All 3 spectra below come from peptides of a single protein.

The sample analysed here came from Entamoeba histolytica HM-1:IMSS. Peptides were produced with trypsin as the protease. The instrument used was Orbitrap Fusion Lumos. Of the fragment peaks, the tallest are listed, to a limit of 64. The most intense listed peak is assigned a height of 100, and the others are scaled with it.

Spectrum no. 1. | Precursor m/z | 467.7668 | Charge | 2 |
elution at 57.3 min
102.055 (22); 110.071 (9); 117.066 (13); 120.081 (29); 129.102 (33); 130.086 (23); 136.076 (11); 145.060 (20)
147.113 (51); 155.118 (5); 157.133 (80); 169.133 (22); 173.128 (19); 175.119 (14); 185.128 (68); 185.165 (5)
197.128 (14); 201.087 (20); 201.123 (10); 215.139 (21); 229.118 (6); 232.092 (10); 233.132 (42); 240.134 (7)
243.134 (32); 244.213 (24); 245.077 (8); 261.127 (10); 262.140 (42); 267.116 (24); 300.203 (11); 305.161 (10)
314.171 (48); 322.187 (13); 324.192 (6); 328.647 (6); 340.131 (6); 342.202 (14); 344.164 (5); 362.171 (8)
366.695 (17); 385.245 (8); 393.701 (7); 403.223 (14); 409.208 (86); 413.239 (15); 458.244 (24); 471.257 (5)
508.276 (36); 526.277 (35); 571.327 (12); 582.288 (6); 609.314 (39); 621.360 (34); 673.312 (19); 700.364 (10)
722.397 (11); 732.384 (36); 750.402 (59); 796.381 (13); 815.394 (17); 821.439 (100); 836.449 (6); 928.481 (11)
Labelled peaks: {"147.113": "y1", "262.140": "y2", "409.208": "y3", "508.276": "y4", "621.360": "y5", "750.402": "y6", "821.439": "y7", "185.128": "b2", "314.171": "b3", "129.102": "y1-H2O", "130.086": "y1-NH3", "157.133": "a2", "201.087": "internal AE", "215.139": "internal EL-CO", "243.134": "internal EL", "324.192": "internal ELV-H2O", "342.202": "internal ELV", "362.171": "internal VFD", "413.239": "internal AELV", "102.055": "imm. E", "120.081": "imm. F"}
Sequences that fit:
1) IAELVFDK [99%]

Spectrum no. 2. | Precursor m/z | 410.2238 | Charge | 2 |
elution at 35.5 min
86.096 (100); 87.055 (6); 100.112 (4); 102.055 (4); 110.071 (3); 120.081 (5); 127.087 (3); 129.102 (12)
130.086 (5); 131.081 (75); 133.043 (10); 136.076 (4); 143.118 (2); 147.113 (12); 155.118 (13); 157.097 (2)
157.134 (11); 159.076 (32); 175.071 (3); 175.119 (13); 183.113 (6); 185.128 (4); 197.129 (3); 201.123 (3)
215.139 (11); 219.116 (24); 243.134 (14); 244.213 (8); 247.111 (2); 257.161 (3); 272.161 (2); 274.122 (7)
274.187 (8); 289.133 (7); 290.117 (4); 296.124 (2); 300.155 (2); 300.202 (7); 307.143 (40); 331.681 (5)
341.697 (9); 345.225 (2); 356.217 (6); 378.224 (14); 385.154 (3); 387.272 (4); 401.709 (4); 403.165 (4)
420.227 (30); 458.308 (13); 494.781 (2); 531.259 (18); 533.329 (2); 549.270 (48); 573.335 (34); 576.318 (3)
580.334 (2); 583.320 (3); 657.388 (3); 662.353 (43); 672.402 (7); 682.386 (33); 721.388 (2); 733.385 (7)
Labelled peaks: {"175.119": "y1", "274.187": "y2", "387.272": "y3", "458.308": "y4", "573.335": "y5", "672.402": "y6", "247.111": "b2", "257.161": "y2-NH3", "183.113": "b2-CH4SO", "219.116": "a2", "378.224": "p-CH4SO++", "401.709": "p-NH3++", "300.155": "internal DAL", "86.096": "imm. L/I"}
Sequences that fit:
1) M[+15.9949]VDALVR [99%]

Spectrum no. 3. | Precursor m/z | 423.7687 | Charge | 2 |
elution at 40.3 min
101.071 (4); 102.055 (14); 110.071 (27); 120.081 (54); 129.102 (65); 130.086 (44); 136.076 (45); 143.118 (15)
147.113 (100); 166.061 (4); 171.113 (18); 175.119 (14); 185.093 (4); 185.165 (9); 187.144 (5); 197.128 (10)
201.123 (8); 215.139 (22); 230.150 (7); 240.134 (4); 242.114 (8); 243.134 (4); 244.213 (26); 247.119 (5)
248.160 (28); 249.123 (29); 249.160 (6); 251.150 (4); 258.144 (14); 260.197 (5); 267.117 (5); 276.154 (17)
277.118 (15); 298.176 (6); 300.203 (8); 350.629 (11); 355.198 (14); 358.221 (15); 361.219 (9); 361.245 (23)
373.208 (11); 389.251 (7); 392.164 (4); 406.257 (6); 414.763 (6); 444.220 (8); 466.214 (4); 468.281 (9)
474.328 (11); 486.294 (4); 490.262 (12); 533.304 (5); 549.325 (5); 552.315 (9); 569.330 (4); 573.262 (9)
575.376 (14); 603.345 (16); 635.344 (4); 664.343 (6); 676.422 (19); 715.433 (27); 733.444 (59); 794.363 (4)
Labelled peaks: {"147.113": "y1", "248.160": "y2", "361.245": "y3", "474.328": "y4", "575.376": "y5", "676.422": "y6", "733.444": "y7", "171.113": "b2", "373.208": "b4", "486.294": "b5", "129.102": "y1-H2O", "130.086": "y1-NH3", "230.150": "y2-H2O", "715.433": "y7-H2O", "358.221": "y7-H2O++", "355.198": "b4-H2O", "468.281": "b5-H2O", "143.118": "a2", "414.763": "p-H2O++", "187.144": "internal TI-CO", "197.128": "internal TI-H2O", "215.139": "internal TI"}
Sequences that fit:
1) LGTTIITK [99%]

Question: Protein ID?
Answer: Purine nucleoside phosphorylase, putative (EHI_200080, C4M7M1).

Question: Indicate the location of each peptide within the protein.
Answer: IAELVFDK (43-50), LGTTIITK (132-139), MVDALVR (196-202).

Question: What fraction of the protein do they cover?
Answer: The peptides include 23 of the 318 residues of the protein (7%).